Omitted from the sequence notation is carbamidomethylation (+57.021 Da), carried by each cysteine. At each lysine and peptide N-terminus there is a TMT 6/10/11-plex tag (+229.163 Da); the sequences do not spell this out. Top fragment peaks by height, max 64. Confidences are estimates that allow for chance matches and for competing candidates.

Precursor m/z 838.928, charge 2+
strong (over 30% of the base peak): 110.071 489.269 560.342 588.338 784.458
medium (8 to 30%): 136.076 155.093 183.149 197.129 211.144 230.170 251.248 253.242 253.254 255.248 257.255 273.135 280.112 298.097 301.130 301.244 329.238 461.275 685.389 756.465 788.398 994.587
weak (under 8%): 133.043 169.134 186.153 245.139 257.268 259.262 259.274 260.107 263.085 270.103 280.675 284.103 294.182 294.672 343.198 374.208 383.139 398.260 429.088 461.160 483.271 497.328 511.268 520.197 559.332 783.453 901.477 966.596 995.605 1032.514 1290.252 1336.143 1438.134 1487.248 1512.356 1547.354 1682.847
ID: VCVPVPLYHCFG
Assignment confidence: secure, 99%
Alternative assignments: none close
Monoisotopic mass: 1675.8417 Da
Intensity explained: 72%
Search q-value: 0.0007
Order not fixed by the main ion series: P6-L7, C10-G12
Peak labels: 110.071 immonium H, 133.043 immonium C(cam), 136.076 immonium Y, 169.134 int VP-CO, 183.149 int PL-CO, 197.129 int VP, 211.144 int PL, 230.170 cleaved tag, 260.107 int CV, 270.103 int HC-CO, 273.135 int YH-CO, 294.182 int PVP, 298.097 int HC, 301.130 int YH, 301.244 a1, 329.238 b1, 374.208 int PLY, 383.139 y3, 461.160 int YHC, 461.275 a2, 489.269 b2, 511.268 int PLYH, 520.197 y4, 560.342 a3, 588.338 b3, 685.389 b4, 756.465 a5, 784.458 b5, 966.596 a7, 994.587 b7

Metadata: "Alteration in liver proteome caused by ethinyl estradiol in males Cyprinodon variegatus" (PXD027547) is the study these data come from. The sample analysed here came from Cyprinodon variegatus. The study asks how the synthetic estrogen ethinyl estradiol changes the liver proteome of adult male sheepshead minnow. Fish were exposed to 100 ng/L ethinyl estradiol or a DMSO solvent control for 7 days. Five pools per treatment, each of three fish, were labelled in one TMT10-plex set and split into 8 fractions. The sample was digested using trypsin. The instrument in this experiment was LTQ Orbitrap Elite.